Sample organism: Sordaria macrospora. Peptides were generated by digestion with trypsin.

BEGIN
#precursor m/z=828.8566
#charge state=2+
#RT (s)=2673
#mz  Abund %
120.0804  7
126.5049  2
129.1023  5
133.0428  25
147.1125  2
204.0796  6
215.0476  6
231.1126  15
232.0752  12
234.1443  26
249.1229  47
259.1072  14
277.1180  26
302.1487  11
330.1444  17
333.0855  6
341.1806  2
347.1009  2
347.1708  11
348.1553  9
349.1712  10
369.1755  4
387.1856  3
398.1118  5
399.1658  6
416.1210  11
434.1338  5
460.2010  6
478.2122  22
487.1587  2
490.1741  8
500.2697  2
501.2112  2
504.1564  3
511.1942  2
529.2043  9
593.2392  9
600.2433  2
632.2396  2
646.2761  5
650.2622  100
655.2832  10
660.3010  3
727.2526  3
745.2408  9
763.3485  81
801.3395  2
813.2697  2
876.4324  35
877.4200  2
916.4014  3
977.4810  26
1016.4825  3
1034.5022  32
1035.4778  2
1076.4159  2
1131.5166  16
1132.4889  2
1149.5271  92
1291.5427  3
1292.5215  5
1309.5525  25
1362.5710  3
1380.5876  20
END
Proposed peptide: EFAC[Carbamidomethyl]N[Deamidated]GTIIGDEDSK
Assignment confidence: 99%
Modifications: carbamidomethylation on C4 and deamidation on N5
Matched intensity: 85%
Protein: SUI1 domain-containing protein (SMACR_05425, A0A8S8ZEB6)
Taxon: Sordaria macrospora
Observed mass: 1655.699 Da
Order taken from the database: E1-F2
Assigned peaks:
147.11	y_1
234.14	y_2
349.17	y_3
478.21	y_4
593.24	y_5
650.26	y_6
763.35	y_7
876.43	y_8
977.48	y_9
1034.50	y_10
1149.53	y_11
1309.55	y_12
655.28	y_12 2+
1380.59	y_13
277.12	b_2
348.16	b_3
129.10	y_1-H2O
460.20	y_4-H2O
1016.48	y_10-H2O
1131.52	y_11-H2O
1132.49	y_11-NH3
1291.54	y_12-H2O
1292.52	y_12-NH3
646.28	y_12-H2O 2+
1362.57	y_13-H2O
259.11	b_2-H2O
330.14	b_3-H2O
490.17	b_4-H2O
249.12	a_2
204.08	int AC[Carbamidomethyl]-CO
232.08	int AC[Carbamidomethyl]
333.09	int C[Carbamidomethyl]N[Deamidated]G
347.10	int AC[Carbamidomethyl]N[Deamidated]
387.19	int N[Deamidated]GTI
434.13	int C[Carbamidomethyl]N[Deamidated]GT
120.08	imm F
133.04	imm C(cam)